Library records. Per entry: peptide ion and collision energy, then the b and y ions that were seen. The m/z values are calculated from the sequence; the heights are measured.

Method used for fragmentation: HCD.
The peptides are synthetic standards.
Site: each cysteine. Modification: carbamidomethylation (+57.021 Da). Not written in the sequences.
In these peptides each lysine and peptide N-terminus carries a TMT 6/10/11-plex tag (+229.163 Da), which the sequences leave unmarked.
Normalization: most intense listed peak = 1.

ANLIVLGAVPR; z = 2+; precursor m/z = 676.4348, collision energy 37
641.418 / 1.000 <b4+>
740.487 / 0.940 <b5+>
528.334 / 0.720 <b3+>
272.172 / 0.630 <y2+>
981.629 / 0.630 <b8+>
415.250 / 0.550 <b2+>
301.207 / 0.530 <b1+>
711.451 / 0.530 <y7+>
1051.662 / 0.510 <y10+>
824.535 / 0.470 <y8+>
910.592 / 0.410 <b7+>
612.383 / 0.320 <y6+>
853.571 / 0.300 <b6+>
175.119 / 0.290 <y1+>
499.299 / 0.270 <y5+>
1080.698 / 0.260 <b9+>
937.619 / 0.240 <y9+>
371.240 / 0.150 <y3+>
442.277 / 0.070 <y4+>

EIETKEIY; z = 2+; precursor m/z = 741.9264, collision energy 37
594.847 / 1.000 <b6++>
359.213 / 0.930 <b1+>
601.339 / 0.710 <b3+>
472.297 / 0.410 <b2+>
882.513 / 0.380 <y5+>
1124.640 / 0.300 <y7+>
702.387 / 0.270 <b4+>
1011.556 / 0.270 <y6+>
651.389 / 0.260 <b7++>
530.326 / 0.250 <b5++>
781.466 / 0.250 <y4+>

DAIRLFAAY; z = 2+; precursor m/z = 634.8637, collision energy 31
544.327 / 1.000 <b8++>
924.530 / 0.953 <y8+>
508.808 / 0.565 <b7++>
182.081 / 0.494 <y1+>
345.197 / 0.471 <b1+>
253.118 / 0.376 <y2+>
343.213 / 0.341 <b4++>
473.290 / 0.306 <b6++>
529.318 / 0.235 <b3+>
416.234 / 0.200 <b2+>
1016.609 / 0.165 <b7+>
853.493 / 0.153 <y7+>
399.755 / 0.129 <b5++>
685.419 / 0.094 <b4+>
1087.646 / 0.094 <b8+>
324.155 / 0.082 <y3+>

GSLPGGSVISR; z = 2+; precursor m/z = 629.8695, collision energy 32
772.431 / 1.000 <y8+>
175.119 / 0.560 <y1+>
487.308 / 0.560 <b3+>
884.504 / 0.540 <b8+>
785.435 / 0.380 <b7+>
374.224 / 0.300 <b2+>
885.515 / 0.270 <y9+>
1084.620 / 0.230 <b10+>
997.588 / 0.170 <b9+>
972.547 / 0.140 <y10+>
287.192 / 0.090 <b1+>
675.378 / 0.080 <y7+>
698.403 / 0.080 <b6+>
262.151 / 0.060 <y2+>
641.382 / 0.060 <b5+>
375.235 / 0.050 <y3+>
618.357 / 0.050 <y6+>

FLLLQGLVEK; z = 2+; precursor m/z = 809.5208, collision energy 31
603.407 / 1.000 <b3+>
716.491 / 0.980 <b4+>
774.492 / 0.960 <y5+>
902.551 / 0.900 <y6+>
490.323 / 0.780 <b2+>
1015.635 / 0.760 <y7+>
844.549 / 0.740 <b5+>
1128.719 / 0.620 <y8+>
376.276 / 0.600 <y1+>
377.239 / 0.530 <b1+>
604.387 / 0.510 <y3+>
505.318 / 0.460 <y2+>
1242.766 / 0.410 <b9+>
1241.803 / 0.370 <y9+>
1014.655 / 0.310 <b7+>
1113.723 / 0.310 <b8+>
901.571 / 0.290 <b6+>
717.471 / 0.240 <y4+>

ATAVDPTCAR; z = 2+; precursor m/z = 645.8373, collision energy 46
175.119 / 1.000 <y1+>
473.292 / 0.610 <b3+>
402.255 / 0.530 <b2+>
301.207 / 0.490 <b1+>
604.287 / 0.480 <y5+>
246.156 / 0.190 <y2+>
572.361 / 0.120 <b4+>
406.187 / 0.070 <y3+>
507.234 / 0.050 <y4+>

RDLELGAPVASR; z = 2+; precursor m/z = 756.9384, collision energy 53
175.119 / 1.000 <y1+>
457.269 / 0.450 <b6++>
386.271 / 0.310 <b1+>
743.425 / 0.230 <b4+>
913.530 / 0.210 <b6+>
262.151 / 0.200 <y2+>
501.298 / 0.160 <b2+>
333.188 / 0.120 <y3+>
492.787 / 0.110 <b7++>
529.309 / 0.110 <y5+>
770.452 / 0.090 <y8+>
614.382 / 0.080 <b3+>
657.368 / 0.070 <y7+>
856.509 / 0.050 <b5+>
600.346 / 0.040 <y6+>
1012.579 / 0.040 <y10+>

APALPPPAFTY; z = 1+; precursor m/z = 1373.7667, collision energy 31
792.393 / 1.000 <y7+>
582.381 / 0.740 <b4+>
695.340 / 0.450 <y6+>
469.297 / 0.310 <b3+>
301.207 / 0.190 <b1+>
679.434 / 0.100 <b5+>
598.287 / 0.070 <y5+>
398.260 / 0.030 <b2+>
905.477 / 0.020 <y8+>
944.577 / 0.020 <b8+>
1073.567 / 0.020 <y10+>
1091.645 / 0.010 <b9+>
1192.693 / 0.010 <b10+>

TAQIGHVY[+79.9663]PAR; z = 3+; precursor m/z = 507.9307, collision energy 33
411.687 / 1.000 <y6++>
530.314 / 0.950 <b3+>
685.307 / 0.910 <y5+>
700.419 / 0.890 <b5+>
419.243 / 0.830 <b6++>
586.238 / 0.760 <y4+>
590.292 / 0.420 <b8++>
440.197 / 0.410 <y7++>
175.119 / 0.360 <y1+>
343.209 / 0.350 <y3+>
643.398 / 0.290 <b4+>
402.255 / 0.230 <b2+>
879.387 / 0.230 <y7+>
468.777 / 0.210 <b7++>
822.366 / 0.180 <y6+>
674.337 / 0.140 <b10++>
343.157 / 0.130 <y5++>
496.739 / 0.100 <y8++>
331.218 / 0.050 <b1+>
596.287 / 0.050 <y10++>
837.478 / 0.050 <b6+>
246.156 / 0.030 <y2+>
638.818 / 0.030 <b9++>
992.471 / 0.030 <y8+>

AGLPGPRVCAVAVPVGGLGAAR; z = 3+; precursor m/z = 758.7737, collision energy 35
739.429 / 1.000 <b13++>
797.463 / 0.970 <y9+>
689.895 / 0.690 <b12++>
902.504 / 0.490 <y19++>
471.313 / 0.470 <b3+>
175.119 / 0.380 <y1+>
654.376 / 0.280 <b11++>
601.342 / 0.250 <y7+>
894.511 / 0.250 <b17++>
967.568 / 0.240 <y11+>
987.557 / 0.240 <y21++>
399.235 / 0.190 <y9++>
896.531 / 0.180 <y10+>
358.229 / 0.150 <b2+>
439.774 / 0.150 <b7++>
700.410 / 0.150 <y8+>
301.207 / 0.130 <b1+>
1050.601 / 0.130 <b21++>
625.387 / 0.110 <b5+>
979.564 / 0.110 <b19++>
1066.637 / 0.110 <y12+>
1477.851 / 0.110 <b13+>
604.842 / 0.100 <b10++>
1396.773 / 0.100 <y15+>
837.490 / 0.090 <b15++>
1297.704 / 0.090 <y14+>
1378.783 / 0.090 <b12+>
1137.674 / 0.070 <y13+>
787.956 / 0.060 <b14++>
866.000 / 0.060 <b16++>
1015.083 / 0.060 <b20++>
246.156 / 0.050 <y2+>
825.467 / 0.050 <y17++>
569.324 / 0.040 <b9++>
374.215 / 0.030 <y4+>
487.299 / 0.030 <y5+>
544.320 / 0.020 <y6+>

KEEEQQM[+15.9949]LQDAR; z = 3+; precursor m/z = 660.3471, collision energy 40
246.156 / 1.000 <y2+>
615.840 / 0.270 <b6++>
551.811 / 0.210 <b5++>
175.119 / 0.190 <y1+>
487.782 / 0.170 <b4++>
423.260 / 0.120 <b3++>
358.739 / 0.080 <b2++>
294.218 / 0.030 <b1++>
361.183 / 0.030 <y3+>
489.242 / 0.030 <y4+>
689.358 / 0.030 <b7++>
974.556 / 0.030 <b4+>
1102.615 / 0.030 <b5+>
587.428 / 0.020 <b1+>
716.471 / 0.020 <b2+>
845.513 / 0.020 <b3+>
1230.673 / 0.010 <b6+>

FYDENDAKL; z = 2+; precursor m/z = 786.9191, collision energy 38
560.397 / 1.000 <y3+>
655.329 / 0.850 <b3+>
377.239 / 0.720 <b1+>
1013.441 / 0.570 <b6+>
489.360 / 0.290 <y2+>
918.509 / 0.280 <y6+>
540.302 / 0.240 <b2+>
721.372 / 0.230 <b8++>
1196.600 / 0.190 <y8+>
784.371 / 0.180 <b4+>
789.467 / 0.180 <y5+>
1084.479 / 0.150 <b7+>
1033.536 / 0.140 <y7+>
675.424 / 0.130 <y4+>
898.414 / 0.100 <b5+>

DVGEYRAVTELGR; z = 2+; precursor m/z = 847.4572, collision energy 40
675.362 / 1.000 <y12++>
175.119 / 0.420 <y1+>
532.796 / 0.300 <y9++>
345.197 / 0.280 <b1+>
345.224 / 0.250 <y3+>
630.330 / 0.230 <b4+>
745.420 / 0.220 <y7+>
1349.690 / 0.120 <b10+>
232.140 / 0.110 <y2+>
444.266 / 0.100 <b2+>
1519.795 / 0.100 <b12+>
1193.627 / 0.080 <y10+>
731.891 / 0.070 <b11++>
474.267 / 0.060 <y4+>
575.315 / 0.060 <y5+>
610.827 / 0.060 <b9++>
760.401 / 0.060 <b12++>